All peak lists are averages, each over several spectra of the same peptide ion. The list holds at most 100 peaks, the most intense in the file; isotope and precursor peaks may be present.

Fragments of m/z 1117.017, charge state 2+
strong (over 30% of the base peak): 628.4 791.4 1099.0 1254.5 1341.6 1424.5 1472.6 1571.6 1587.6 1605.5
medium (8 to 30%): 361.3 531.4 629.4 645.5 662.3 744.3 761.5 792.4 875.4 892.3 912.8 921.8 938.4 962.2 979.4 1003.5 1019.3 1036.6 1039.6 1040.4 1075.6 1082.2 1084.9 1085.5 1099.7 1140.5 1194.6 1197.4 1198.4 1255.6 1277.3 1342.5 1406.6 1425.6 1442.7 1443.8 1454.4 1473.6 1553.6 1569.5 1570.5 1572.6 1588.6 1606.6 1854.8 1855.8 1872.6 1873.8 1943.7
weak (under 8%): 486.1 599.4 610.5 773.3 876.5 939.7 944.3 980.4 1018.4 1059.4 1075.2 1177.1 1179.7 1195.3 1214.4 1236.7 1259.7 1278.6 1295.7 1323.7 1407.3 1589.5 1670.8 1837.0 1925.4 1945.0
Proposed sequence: DLYGNVVMSGGTTM[+15.9949]YPGIADR
Chance of being right: 99%
Monoisotopic mass: 2232.0191 Da | Share of listed intensity explained: 75% | Cleavages seen: 15 of 20 | Residues the ladder does not order: L2-N5, G17-I18, D20-R21
Annotation: y3 (361.3) | y5 (531.4) | y11 2+ (599.4) | y6 (628.4) | y6 13C (629.4) | b6 (662.3) | b7-NH3 (744.3) | b7 (761.5) | y7-H2O (773.3) | y7 (791.4) | y7 13C (792.4) | b8-NH3 (875.4) | b8-NH3 13C (876.5) | b8 (892.3) | y8 (938.4) | b9-NH3 (962.2) | b9 (979.4) | b9 13C (980.4) | b10-H2O (1018.4) | b10-NH3 (1019.3) | b10 (1036.6) | y9 (1039.6) | y9 13C (1040.4) | y20 2+ (1059.4) | y10 (1140.5) | b12 (1194.6) | y11 (1197.4) | y11 13C (1198.4) | y12-H2O (1236.7) | y12 (1254.5) | y12 13C (1255.6) | b13-NH3 (1278.6) | b13 (1295.7) | y13-H2O (1323.7) | y13 (1341.6) | y13 13C (1342.5) | b14-H2O (1424.5) | b14 (1442.7) | b14 13C (1443.8) | y14 (1472.6) | y14 13C (1473.6) | y15-H2O (1553.6) | y15 (1571.6) | y15 13C (1572.6) | b15-H2O (1587.6) | b15 (1605.5) | b15 13C (1606.6) | y16 (1670.8) | b18-H2O (1854.8) | b18-NH3 (1855.8) | b18 (1872.6) | b19 (1943.7)

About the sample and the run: The sample derives from Schizosaccharomyces pombe. Frag. method: CID. Fragments were measured at unit resolution, so match them within 0.5 m/z.